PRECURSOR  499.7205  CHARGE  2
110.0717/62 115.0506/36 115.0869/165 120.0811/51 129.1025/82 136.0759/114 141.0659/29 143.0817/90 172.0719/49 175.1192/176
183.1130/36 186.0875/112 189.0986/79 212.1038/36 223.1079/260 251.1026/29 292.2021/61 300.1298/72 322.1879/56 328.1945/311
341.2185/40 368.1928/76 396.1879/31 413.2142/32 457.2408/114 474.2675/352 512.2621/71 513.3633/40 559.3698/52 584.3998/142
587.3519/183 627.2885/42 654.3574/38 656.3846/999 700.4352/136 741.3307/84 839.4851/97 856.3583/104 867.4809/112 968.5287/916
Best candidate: AADNDW(+3.99)FR
Confidence in the match: more likely than not
Measured neutral mass: 997.426 Da
Peaks accounted for: 175.1192 (y1); 322.1879 (y2); 512.2621 (y3); 627.2885 (y4); 741.3307 (y5); 856.3583 (y6); 143.0817 (b2); 115.0869 (a2); 120.0811 (immonium F)

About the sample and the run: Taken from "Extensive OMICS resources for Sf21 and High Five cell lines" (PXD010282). Species in the dataset: Spodoptera frugiperda and Trichoplusia ni. Experimental condition: strain: Sf21; material: cells; extract: tryptic peptides, high pH reversed-phase prefractionated; method: MaxQuant Andromeda peak list, HCD FTMS. Protease: trypsin. Fragment m/z values are singly charged equivalents where a charge could be assigned, and as recorded otherwise.